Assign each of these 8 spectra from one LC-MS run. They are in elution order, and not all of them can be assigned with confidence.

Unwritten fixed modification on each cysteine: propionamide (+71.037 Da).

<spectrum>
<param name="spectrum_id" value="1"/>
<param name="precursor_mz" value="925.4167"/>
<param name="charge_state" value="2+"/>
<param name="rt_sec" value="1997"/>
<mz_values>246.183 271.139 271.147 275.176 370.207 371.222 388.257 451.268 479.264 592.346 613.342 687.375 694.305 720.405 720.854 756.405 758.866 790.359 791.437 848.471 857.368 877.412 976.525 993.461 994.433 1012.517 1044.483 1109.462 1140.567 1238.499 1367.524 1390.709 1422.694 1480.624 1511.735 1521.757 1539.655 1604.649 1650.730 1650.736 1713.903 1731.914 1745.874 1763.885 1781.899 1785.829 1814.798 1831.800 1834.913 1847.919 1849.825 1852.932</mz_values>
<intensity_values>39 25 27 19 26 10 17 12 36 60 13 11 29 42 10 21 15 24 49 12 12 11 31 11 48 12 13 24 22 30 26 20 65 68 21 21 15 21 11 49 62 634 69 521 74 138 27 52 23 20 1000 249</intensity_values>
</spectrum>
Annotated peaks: 246.183 is y2, 271.139 is b3, 370.207 is b4, 694.305 is y6, 857.368 is y7, 993.461 is b9, 994.433 is y8, 1109.462 is y9, 1238.499 is y10, 1367.524 is y11, 1480.624 is y12, 1604.649 is b14, 1650.730 is y14, 1849.825 is precursor
Plausible peptides:
1) AQAVLEEDHYGM(+15.99)EDVK - 90%
Calculated mass: 1848.8200 Da
Explained intensity: 35%
Bond coverage: 10 of 15
Protein match: Lon protease homolog, mitochondrial (LONP1, P36776)
Measured neutral mass: 1848.819 Da
Residues the ladder does not order: A1-Q2, G11-D14, V15-K16

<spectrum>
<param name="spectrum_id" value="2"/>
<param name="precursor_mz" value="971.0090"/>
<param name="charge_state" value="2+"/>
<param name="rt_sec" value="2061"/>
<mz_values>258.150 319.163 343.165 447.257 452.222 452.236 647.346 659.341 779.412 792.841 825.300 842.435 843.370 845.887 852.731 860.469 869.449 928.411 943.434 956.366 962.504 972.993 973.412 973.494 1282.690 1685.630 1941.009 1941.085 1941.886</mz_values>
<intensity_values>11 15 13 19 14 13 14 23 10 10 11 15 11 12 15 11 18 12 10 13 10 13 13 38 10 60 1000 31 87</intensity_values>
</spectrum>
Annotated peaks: 258.150 is b2, 319.163 is y3, 447.257 is y4, 452.222 is b4, 659.341 is y6, 779.412 is b7, 842.435 is y16^2, 869.449 is b16^2, 962.504 is precursor-17^2, 1282.690 is b12, 1941.009 is precursor
Plausible peptides:
1) KEGHEVVGVFTVPDKDGK - 90%
Calculated mass: 1940.0003 Da
Explained intensity: 75%
Bond coverage: 7 of 17
Protein match: Cytosolic 10-formyltetrahydrofolate dehydrogenase (ALDH1L1, O75891)
Measured neutral mass: 1940.003 Da
Residues the ladder does not order: K1-E2, G3-H4, E5-V7, G8-V12, P13-D14, G17-K18

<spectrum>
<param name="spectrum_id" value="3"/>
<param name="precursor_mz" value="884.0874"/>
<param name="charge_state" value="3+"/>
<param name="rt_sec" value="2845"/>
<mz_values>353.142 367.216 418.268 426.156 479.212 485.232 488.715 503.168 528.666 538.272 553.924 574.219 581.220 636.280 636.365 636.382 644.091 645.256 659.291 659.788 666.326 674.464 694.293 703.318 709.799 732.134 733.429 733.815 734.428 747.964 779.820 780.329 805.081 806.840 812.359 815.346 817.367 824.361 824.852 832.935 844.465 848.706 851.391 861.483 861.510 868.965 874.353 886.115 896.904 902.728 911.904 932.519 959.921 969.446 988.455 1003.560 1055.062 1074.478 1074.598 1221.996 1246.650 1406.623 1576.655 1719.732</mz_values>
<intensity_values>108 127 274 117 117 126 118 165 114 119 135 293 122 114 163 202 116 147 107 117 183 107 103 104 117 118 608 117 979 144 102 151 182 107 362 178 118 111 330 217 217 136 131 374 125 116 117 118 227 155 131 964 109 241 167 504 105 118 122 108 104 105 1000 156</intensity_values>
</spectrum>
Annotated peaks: 367.216 is y7^2, 418.268 is y4, 485.232 is b10-18^2, 636.365 is y6, 659.291 is b14^2, 659.788 is b14^2 iso1, 666.326 is b7, 733.429 is y7, 779.820 is b17-18^2, 815.346 is b18-18^2, 824.361 is b18^2, 844.465 is y8-17, 861.483 is y8, 932.519 is y9, 969.446 is b10-18, 1003.560 is y10, 1074.478 is b11, 1074.598 is y11, 1246.650 is y13, 1576.655 is b17
Plausible peptides:
1) VVHASGDASYSAGDSGDAAAQPAFTGIK - 90%
Calculated mass: 2649.2307 Da
Explained intensity: 44%
Bond coverage: 11 of 27
Protein match: Band 4.1-like protein 3 (EPB41L3, Q9Y2J2)
Measured neutral mass: 2649.240 Da
Residues the ladder does not order: V1-D7, A8-S11, A12-D14, G16-D17, A23-F24, T25-K28

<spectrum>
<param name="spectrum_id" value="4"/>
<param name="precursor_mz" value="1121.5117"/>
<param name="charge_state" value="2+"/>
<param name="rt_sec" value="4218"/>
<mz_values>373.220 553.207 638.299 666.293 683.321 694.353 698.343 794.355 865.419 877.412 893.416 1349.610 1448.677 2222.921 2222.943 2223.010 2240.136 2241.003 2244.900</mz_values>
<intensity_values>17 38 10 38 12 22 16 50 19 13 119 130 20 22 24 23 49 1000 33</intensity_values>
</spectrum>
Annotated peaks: 373.220 is y3, 553.207 is b4, 638.299 is a5, 666.293 is b5, 694.353 is y6, 794.355 is b6, 865.419 is a7, 893.416 is b7, 1349.610 is y11, 1448.677 is y12
Plausible peptides:
1) SCQYLQVPQDEWTGYTPR - 90%
Calculated mass: 2241.0161 Da
Explained intensity: 28%
Bond coverage: 6 of 17
Protein match: Disks large-associated protein 1 (DLGAP1, O14490)
Measured neutral mass: 2241.009 Da
Residues the ladder does not order: S1-Y4, P8-W12, T13-Y15, T16-R18

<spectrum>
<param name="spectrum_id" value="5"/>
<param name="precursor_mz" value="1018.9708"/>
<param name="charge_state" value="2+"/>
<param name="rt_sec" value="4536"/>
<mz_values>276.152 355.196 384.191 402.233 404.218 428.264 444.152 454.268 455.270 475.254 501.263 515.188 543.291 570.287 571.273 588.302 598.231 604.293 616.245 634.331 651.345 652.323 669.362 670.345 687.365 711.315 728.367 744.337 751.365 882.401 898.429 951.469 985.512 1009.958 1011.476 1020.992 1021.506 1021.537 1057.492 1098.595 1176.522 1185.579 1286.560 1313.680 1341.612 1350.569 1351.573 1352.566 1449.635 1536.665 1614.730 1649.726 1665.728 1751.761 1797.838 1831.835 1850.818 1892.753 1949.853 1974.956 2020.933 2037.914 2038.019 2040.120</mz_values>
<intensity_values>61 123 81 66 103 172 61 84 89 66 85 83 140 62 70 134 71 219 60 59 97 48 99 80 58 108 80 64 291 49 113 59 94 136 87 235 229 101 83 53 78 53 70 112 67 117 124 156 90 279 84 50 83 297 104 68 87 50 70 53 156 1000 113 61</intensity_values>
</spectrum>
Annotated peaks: 276.152 is y2, 355.196 is b4-18, 404.218 is y3, 475.254 is y4, 501.263 is b5, 570.287 is b6-18, 571.273 is b6-17, 588.302 is b6, 604.293 is y5, 669.362 is b7-18, 670.345 is b7-17, 687.365 is b7, 751.365 is y6, 898.429 is y7, 1009.958 is precursor-18^2, 1176.522 is y9, 1286.560 is b11, 1350.569 is y10, 1351.573 is y10 iso1, 1352.566 is y10 iso2, 1449.635 is y11, 1536.665 is y12, 1751.761 is y14, 1850.818 is y15
Plausible peptides:
1) SVVSQSVCDYFFEAQEK - 99%
Calculated mass: 2035.9197 Da
Explained intensity: 40%
Bond coverage: 12 of 16
Protein match: AP-3 complex subunit mu-1 (AP3M1, Q9Y2T2)
Measured neutral mass: 2035.927 Da
Residues the ladder does not order: S1-V2, S4-Q5, D9-Y10, E16-K17

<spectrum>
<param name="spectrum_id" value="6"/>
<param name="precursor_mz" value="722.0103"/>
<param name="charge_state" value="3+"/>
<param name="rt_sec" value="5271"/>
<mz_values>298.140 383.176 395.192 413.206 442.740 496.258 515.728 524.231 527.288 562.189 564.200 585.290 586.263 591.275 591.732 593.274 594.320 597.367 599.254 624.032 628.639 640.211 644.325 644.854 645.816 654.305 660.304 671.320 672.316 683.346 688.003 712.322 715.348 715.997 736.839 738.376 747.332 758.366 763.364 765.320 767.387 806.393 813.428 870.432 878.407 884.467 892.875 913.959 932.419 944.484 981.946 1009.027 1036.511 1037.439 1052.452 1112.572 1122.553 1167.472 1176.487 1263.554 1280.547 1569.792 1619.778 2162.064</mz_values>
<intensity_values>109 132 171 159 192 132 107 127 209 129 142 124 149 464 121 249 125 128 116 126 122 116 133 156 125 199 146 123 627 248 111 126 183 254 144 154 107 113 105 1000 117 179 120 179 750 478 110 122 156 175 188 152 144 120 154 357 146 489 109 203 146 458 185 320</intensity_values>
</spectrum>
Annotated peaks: 591.275 is y6, 644.325 is a7, 654.305 is b7-18, 672.316 is b7, 715.997 is precursor-18^3, 765.320 is y7, 767.387 is b8-18, 878.407 is y8, 884.467 is b9, 1052.452 is y9, 1112.572 is b11, 1167.472 is y10, 1263.554 is y11-17, 1280.547 is y11
Plausible peptides:
1) ISAEGVDIVLDCLCGDNTGK - 90%
Calculated mass: 2163.0188 Da
Explained intensity: 41%
Bond coverage: 7 of 19
Protein match: Synaptic vesicle membrane protein VAT-1 homolog-like (VAT1L, Q9HCJ6)
Measured neutral mass: 2163.009 Da
Residues the ladder does not order: I1-D7, I8-V9, G15-K20

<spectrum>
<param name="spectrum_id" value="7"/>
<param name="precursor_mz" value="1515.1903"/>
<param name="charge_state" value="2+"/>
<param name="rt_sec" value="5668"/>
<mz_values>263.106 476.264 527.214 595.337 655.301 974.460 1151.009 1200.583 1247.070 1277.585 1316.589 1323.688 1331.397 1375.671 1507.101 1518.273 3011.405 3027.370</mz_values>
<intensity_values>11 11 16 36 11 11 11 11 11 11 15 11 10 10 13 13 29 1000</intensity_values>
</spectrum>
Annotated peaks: 595.337 is y5
Plausible peptides:
1) GSEYFCYDLSQNPIQSSSDEITLSFK - 60%
2) something unlisted - 40%
Measured neutral mass: 3028.366 Da

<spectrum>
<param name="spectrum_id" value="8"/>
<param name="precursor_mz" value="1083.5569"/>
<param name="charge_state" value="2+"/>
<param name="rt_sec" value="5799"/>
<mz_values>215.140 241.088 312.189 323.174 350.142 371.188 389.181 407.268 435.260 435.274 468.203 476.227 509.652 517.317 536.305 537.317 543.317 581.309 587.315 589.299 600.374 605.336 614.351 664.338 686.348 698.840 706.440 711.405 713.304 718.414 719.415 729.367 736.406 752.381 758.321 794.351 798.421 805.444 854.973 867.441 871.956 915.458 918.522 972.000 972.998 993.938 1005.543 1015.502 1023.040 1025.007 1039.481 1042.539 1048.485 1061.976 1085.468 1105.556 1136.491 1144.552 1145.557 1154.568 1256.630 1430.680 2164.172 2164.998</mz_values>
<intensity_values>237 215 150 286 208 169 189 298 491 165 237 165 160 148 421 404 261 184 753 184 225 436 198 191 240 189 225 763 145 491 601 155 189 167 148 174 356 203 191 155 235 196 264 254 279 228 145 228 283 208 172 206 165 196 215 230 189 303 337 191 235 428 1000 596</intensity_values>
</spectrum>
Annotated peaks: 312.189 is PLT internal, 407.268 is a4, 435.260 is b4, 536.305 is b5, 543.317 is y5, 605.336 is b6-18, 614.351 is y6, 711.405 is y7, 718.414 is b7-18, 798.421 is y8, 1005.543 is b9-18, 1256.630 is y12, 1430.680 is y13
Plausible peptides:
1) (-17.03)-QLPLTSICLETDSPALGPEK - 90%
Calculated mass: 2165.0926 Da
Explained intensity: 27%
Bond coverage: 8 of 19
Protein match: Deoxyribonuclease TATDN3 (TATDN3, Q17R31)
Measured neutral mass: 2165.099 Da
Residues the ladder does not order: Q1-L4, S6-I7, L9-D12, L16-K20

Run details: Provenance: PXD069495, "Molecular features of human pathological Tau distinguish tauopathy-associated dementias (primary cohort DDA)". The sample comes from Homo sapiens. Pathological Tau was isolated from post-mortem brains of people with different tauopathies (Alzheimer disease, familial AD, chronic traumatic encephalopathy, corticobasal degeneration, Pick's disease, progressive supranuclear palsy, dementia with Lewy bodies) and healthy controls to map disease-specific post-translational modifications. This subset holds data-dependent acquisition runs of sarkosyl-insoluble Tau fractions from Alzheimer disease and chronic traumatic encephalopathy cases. The digestion used trypsin. Data acquired on timsTOF Pro.